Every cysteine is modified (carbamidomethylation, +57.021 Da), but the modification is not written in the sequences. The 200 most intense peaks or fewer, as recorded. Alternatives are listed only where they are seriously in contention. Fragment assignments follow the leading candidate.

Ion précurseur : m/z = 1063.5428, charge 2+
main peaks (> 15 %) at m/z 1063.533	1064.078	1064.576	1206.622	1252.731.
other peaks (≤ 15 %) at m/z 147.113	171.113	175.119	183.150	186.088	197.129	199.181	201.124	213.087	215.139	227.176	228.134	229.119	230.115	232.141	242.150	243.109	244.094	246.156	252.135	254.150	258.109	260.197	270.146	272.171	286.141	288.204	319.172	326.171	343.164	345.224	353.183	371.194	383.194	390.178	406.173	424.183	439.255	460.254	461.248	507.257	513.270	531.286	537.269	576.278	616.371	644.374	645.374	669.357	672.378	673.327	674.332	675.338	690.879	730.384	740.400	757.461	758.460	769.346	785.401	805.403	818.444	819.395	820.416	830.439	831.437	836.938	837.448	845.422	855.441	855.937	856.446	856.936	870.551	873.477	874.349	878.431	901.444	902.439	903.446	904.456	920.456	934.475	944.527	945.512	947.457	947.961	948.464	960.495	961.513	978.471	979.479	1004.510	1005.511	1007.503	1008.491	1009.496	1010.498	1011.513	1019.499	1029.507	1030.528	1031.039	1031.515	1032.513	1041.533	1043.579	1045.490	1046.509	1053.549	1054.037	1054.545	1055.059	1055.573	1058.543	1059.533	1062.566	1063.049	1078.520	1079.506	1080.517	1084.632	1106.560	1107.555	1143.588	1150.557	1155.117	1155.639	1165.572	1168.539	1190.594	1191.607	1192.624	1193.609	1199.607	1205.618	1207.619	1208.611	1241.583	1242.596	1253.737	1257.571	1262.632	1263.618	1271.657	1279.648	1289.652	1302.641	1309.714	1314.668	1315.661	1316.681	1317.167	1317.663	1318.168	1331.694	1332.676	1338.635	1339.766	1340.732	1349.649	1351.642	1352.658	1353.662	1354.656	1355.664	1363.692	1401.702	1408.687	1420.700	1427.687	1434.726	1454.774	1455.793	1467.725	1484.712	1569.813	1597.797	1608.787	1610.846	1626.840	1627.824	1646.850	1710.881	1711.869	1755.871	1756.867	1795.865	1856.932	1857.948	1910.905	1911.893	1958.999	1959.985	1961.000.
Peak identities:
| m/z | ion |
|---|---|
| 175.119 | y1 |
| 246.156 | y2 |
| 345.224 | y3 |
| 460.254 | y4 |
| 531.286 | y5 |
| 644.374 | y6 |
| 757.461 | y7 |
| 870.551 | y8 |
| 1084.632 | y10 |
| 1252.731 | y12 |
| 1339.766 | y13 |
| 1454.774 | y14 |
| 1569.813 | y15 |
| 785.401 | y15++ |
| 1626.840 | y16 |
| 1755.871 | y17 |
| 878.431 | y17++ |
| 1856.932 | y18 |
| 270.146 | b2 |
| 371.194 | b3 |
| 874.349 | b8 |
| 805.403 | y16-NH3++ |
| 920.456 | y18-NH3++ |
| 252.135 | b2-H2O |
| 353.183 | b3-H2O |
| 242.150 | a2 |
| 1063.533 | prec++ |
| 286.141 | internal-ADV |
| 383.194 | internal-PADV |
| 645.374 | y6 isotope |
| 758.460 | y7 isotope |
| 1253.737 | y12 isotope |
| 1756.867 | y17 isotope |
| 1857.948 | y18 isotope |
Possible sequences:
#1 [Acetyl]-LNTEGDDSPADVLILADVAR - 85%
Modifications: acetylation on the N-terminus | Molecular formula: C90H148N24O35 | Error: +8.1 ppm | Share of listed intensity explained: 22% | Measured neutral mass: 2125.071 Da

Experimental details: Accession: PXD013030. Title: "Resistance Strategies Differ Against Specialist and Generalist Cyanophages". Conditions of this sample: organism: Synechococcus; treatment: cyanophage infection. The digesting enzyme was trypsin. Note that the data were acquired on Q Exactive with HCD fragmentation.